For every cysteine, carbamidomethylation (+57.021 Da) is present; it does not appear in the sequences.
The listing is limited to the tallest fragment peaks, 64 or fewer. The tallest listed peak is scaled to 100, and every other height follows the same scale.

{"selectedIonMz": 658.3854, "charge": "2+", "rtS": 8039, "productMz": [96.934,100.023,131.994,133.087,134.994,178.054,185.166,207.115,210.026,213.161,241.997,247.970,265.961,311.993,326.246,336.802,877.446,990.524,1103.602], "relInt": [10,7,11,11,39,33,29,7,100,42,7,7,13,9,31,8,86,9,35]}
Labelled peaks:
  877.446 y7
  990.524 y8 +L
  1103.602 y9 +L
  213.161 b2 +IV
  326.246 b3 +L
  185.166 a2
Potential peptides:
1. IVLLPFSEEIR 90%
PTMs: none
Molecular formula: C62H102N14O17
Calculated mass: 1314.7547 Da
Backbone bonds with an ion: 3 of 10
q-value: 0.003
Precursor neutral mass: 1314.756 Da

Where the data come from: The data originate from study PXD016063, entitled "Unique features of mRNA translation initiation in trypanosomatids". Organisms in this study: Leishmania tarentolae and Trypanosoma cruzi strain CL Brener. Proteolysis: trypsin. Tandem mass spectra were obtained on Q Exactive.